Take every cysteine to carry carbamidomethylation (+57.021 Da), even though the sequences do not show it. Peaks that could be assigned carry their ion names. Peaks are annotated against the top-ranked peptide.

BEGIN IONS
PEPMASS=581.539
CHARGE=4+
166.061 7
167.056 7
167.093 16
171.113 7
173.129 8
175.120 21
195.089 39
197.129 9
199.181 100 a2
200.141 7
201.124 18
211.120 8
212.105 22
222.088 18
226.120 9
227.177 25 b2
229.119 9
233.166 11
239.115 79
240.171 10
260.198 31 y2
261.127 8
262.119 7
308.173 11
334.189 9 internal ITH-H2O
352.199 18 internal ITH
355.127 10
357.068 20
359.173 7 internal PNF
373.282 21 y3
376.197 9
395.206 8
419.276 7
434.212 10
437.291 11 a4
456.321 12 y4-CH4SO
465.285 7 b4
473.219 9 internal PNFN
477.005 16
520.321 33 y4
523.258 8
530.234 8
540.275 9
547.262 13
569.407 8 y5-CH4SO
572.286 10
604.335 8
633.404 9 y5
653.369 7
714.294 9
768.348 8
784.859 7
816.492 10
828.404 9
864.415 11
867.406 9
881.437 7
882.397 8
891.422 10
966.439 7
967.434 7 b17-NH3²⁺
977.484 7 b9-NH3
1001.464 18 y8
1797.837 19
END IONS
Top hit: IITHPNFNGNTLDNDIM(ox)LIK with an aluminium ion in place of three protons (+23.958 Da); the site is not settled 0.40

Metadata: The sample was prepared from Enterobacter cloacae. Cells treated overnight with probe plus NV716 were bead-lysed, clicked to desthiobiotin-PEG3-azide and enriched on streptavidin. Proteins ran briefly into a NuPAGE gel and were trypsin digested. LC-MS/MS ran on a Q Exactive Plus with HCD, label-free quantification. The digesting enzyme was trypsin. Acquisition was done on Q Exactive Plus. Fragments with a clear isotope pattern were recalculated as singly charged ions.